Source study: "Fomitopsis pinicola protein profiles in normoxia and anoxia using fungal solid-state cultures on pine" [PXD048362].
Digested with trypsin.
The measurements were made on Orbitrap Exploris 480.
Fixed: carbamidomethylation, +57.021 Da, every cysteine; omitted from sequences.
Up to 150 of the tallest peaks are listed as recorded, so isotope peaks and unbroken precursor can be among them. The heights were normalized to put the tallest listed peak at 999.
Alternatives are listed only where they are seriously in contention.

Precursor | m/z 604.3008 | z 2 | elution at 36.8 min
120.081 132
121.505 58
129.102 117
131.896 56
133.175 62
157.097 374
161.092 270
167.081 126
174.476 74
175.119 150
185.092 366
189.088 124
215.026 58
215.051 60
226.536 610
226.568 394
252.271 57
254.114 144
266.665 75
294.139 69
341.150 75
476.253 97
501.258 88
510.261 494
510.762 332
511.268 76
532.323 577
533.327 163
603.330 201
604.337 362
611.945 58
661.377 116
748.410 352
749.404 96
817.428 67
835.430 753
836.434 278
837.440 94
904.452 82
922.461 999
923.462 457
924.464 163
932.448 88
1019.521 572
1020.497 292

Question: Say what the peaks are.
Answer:
175.119	y1
532.323	y4
661.377	y5
748.410	y6
835.430	y7
922.461	y8
1019.521	y9
510.261	y9++
189.088	b2
817.428	y7-H2O
904.452	y8-H2O
501.258	y9-H2O++
161.092	a2
157.097	internal-SP-CO
167.081	internal-SP-H2O
185.092	internal-SP
120.081	imm(F)
510.762	y9++ M+1
511.268	y9++ M+2
533.327	y4 M+1
836.434	y7 M+1
837.440	y7 M+2
923.462	y8 M+1
924.464	y8 M+2

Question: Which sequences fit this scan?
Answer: TSPSSSEPFLR - almost certain, 99%

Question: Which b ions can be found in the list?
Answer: b2.